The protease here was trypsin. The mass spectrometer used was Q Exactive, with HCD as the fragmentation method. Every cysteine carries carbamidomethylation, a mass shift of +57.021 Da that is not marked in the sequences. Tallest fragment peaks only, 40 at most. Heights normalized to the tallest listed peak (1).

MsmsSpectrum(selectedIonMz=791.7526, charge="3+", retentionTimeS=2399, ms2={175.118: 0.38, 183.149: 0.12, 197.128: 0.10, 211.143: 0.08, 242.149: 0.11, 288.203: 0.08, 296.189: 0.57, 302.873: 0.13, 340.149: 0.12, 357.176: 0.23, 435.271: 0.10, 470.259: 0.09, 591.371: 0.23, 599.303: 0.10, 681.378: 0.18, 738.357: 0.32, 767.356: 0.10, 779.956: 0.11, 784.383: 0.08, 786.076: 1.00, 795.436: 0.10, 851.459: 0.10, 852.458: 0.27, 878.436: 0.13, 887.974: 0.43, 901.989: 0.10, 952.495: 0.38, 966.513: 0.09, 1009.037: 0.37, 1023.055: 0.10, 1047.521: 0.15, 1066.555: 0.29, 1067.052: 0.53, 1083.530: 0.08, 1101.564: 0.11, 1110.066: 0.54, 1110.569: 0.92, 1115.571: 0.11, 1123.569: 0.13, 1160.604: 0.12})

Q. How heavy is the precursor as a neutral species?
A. With 1.00728 as the proton mass, (m/z − 1.00728) × 3 = 2372.236 Da.

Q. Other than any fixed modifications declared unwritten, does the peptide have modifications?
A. Reportable modification: yes; an acetaldehyde adduct on the N-terminus.

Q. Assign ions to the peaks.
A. 786.076 precursor-NH3+++; 1110.569 y19++ isotope; 296.189 y4++; 1110.066 y19++; 1067.052 y18++ isotope; 887.974 y15++; 952.495 y16++; 175.118 y1+; 1009.037 y17++; 1066.555 y18++; 852.458 y14++; 591.371 y4+; 357.176 b3+; 681.378 y11++; 1047.521 y8-NH3+; 340.149 b3-NH3+; 1160.604 y9-NH3+; 242.149 b2+; 795.436 y13++; 767.356 b7-NH3+; 599.303 b5+; 470.259 b4+; 784.383 b7+; 1083.530 b10+

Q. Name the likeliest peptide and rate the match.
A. (+26)-KSDLEANVEALIQETDFLRR (confidence 0.90)

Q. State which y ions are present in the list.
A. y1, y4, y11, y13, y14, y15, y16, y17, y18 and y19.

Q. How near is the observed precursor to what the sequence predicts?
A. We calculate m/z 791.7518, so the error is +1.0 ppm.

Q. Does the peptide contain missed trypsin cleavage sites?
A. 2; cleavage was missed after K1 and R19.